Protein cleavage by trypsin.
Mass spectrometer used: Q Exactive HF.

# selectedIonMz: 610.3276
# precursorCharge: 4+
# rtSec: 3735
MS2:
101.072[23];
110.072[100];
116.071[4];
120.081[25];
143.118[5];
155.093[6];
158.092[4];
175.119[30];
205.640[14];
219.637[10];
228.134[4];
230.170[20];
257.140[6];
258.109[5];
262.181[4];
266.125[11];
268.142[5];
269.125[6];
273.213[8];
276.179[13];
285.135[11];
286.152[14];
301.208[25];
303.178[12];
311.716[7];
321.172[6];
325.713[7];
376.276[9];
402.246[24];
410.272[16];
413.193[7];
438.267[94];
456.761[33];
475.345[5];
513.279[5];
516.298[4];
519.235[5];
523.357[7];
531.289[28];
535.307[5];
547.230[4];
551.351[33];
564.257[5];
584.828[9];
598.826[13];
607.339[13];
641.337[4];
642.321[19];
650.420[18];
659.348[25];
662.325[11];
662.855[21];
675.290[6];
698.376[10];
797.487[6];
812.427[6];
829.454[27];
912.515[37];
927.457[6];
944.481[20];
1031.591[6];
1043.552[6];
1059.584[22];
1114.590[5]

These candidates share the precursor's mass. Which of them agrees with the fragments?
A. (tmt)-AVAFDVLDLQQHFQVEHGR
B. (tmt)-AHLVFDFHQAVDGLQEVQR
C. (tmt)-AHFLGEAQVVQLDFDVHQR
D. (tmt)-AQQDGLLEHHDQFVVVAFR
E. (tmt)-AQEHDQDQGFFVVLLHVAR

Candidate B: (tmt)-AHLVFDFHQAVDGLQEVQR. A count of matched b and y ions gives 2 for A, 23 for B, 5 for C, 2 for D and 2 for E.

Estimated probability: 99%
Marked peaks: 110.072 -> H immonium, 438.267 -> b_2, 912.515 -> b_6, 551.351 -> b_3, 456.761 -> b_6++, 175.119 -> y_1, 531.289 -> y_4, 829.454 -> y_7, 301.208 -> b_1, 120.081 -> F immonium, 659.348 -> y_5, 402.246 -> y_3, 101.072 -> Q immonium, 1059.584 -> b_7, 662.855 -> b_9++, 944.481 -> y_8, 230.170 -> cleaved tag, 642.321 -> y_5-NH3, 650.420 -> b_4, 410.272 -> a_2, 286.152 -> y_2-NH3, 276.179 -> b_3++, 598.826 -> b_8++, 303.178 -> y_2, 285.135 -> int(FH), 266.125 -> int(HQ), 219.637 -> b_2++, 698.376 -> b_10++, 273.213 -> a_1, 523.357 -> a_3, 413.193 -> int(FHQ), 325.713 -> b_4++, 927.457 -> y_8-NH3, 257.140 -> y_4-H2O++, 321.172 -> y_5-H2O++, 1043.552 -> y_9, 797.487 -> b_5, 1031.591 -> a_7, 812.427 -> y_7-NH3, 258.109 -> int(QE), 513.279 -> y_4-H2O, 1114.590 -> y_10, 641.337 -> y_5-H2O, 228.134 -> int(VQ), 158.092 -> y_1-NH3, 547.230 -> int(FDFH)